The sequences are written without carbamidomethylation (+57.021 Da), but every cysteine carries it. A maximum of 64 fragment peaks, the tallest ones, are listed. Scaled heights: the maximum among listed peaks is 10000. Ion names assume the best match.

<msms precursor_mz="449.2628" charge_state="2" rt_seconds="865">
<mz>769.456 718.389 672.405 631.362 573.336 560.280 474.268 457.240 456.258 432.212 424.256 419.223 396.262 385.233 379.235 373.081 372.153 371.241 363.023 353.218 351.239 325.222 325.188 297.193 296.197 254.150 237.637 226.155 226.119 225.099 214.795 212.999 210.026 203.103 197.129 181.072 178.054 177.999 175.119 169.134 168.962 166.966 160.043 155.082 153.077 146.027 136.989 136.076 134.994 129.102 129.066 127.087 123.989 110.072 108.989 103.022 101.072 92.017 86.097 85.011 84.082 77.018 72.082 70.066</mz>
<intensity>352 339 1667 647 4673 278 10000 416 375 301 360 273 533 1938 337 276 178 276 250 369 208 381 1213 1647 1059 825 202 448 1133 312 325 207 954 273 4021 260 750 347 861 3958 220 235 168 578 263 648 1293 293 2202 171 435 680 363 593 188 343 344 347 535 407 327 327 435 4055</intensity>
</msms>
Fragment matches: immonium P at 70.066, immonium V at 72.082, a2 at 101.072, GP-CO internal at 127.087, b2 at 129.066, GP internal at 155.082, PV-CO internal at 169.134, y1 at 175.119, PV internal at 197.129, TT internal at 203.103, b3 at 226.119, y4^2+ at 237.637, GPV internal at 254.150, PVV internal at 296.197, a4 at 297.193, b4 at 325.188, GPVV internal at 353.218, y7^2+ at 385.233, a5 at 396.262, b5 at 424.256, y4-H2O at 456.258, y4-NH3 at 457.240, y4 at 474.268, y5 at 573.336, y6 at 672.405, y7 at 769.456
Proposed sequence: AGPVVPTTR
Probability correct: 0.98
PTMs: none | Molecular formula: C39H68N12O12 | Mass error: +3.4 ppm | Cleavages seen: 5 of 8 | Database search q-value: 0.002 | Protein: Outer membrane protein assembly factor BamA (NITINOP_3137, A0A0S4KXM9) | Organism: Candidatus Nitrospira

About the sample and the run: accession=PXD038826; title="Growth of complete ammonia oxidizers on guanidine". organism=Candidatus Nitrospira inopinata. Protease used: trypsin. Acquired on Q Exactive HF with HCD.